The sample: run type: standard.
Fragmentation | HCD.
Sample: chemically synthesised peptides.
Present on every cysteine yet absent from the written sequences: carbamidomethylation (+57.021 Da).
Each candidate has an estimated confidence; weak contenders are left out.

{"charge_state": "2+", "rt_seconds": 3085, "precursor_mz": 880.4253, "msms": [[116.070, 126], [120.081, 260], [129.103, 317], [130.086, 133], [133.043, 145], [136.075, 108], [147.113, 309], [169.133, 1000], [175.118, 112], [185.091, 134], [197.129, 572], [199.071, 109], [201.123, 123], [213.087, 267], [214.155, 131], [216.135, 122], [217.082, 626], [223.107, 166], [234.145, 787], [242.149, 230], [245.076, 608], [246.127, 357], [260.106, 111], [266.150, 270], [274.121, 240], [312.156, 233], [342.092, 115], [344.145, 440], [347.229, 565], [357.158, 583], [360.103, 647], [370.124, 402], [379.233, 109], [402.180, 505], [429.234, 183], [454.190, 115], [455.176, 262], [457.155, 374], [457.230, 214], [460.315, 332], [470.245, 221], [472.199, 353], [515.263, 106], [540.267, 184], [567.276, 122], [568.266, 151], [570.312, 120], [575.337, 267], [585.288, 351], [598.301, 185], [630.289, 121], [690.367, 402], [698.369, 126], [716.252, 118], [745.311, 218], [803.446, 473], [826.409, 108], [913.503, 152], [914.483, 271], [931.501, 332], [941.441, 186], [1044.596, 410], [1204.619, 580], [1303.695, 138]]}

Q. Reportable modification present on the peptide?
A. No modifications to list.

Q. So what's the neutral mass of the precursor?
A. 1758.836 Da, the result of (m/z minus 1.00728) times 2.

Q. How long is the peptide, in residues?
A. It contains 15 residues.

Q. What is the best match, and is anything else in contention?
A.
1) DEDPVCLQLDDILSK	99%

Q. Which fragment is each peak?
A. 147.113 [y1], 234.145 [y2], 347.229 [y3], 460.315 [y4], 575.337 [y5], 690.367 [y6], 803.446 [y7], 931.501 [y8], 1044.596 [y9], 1204.619 [y10], 1303.695 [y11], 245.076 [b2], 360.103 [b3], 457.155 [b4], 716.252 [b6], 129.103 [y1-18], 130.086 [y1-17], 216.135 [y2-18], 913.503 [y8-18], 914.483 [y8-17], 342.092 [b3-18], 217.082 [a2], 169.133 [internal PV-28], 185.091 [internal DP-28], 197.129 [internal PV], 201.123 [internal LS], 213.087 [internal DP], 214.155 [internal LQ-28], 242.149 [internal LQ], 246.127 [internal CL-28], 260.106 [internal VC], 274.121 [internal CL], 312.156 [internal DPV], 344.145 [internal LDD], 357.158 [internal PVC], 402.180 [internal CLQ], 429.234 [internal DILS], 457.230 [internal LDDI], 470.245 [internal PVCL], 515.263 [internal CLQL], 598.301 [internal PVCLQ], 133.043 [imm(C(cam))]

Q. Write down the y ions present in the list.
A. y1, y2, y3, y4, y5, y6, y7, y8, y9, y10 and y11.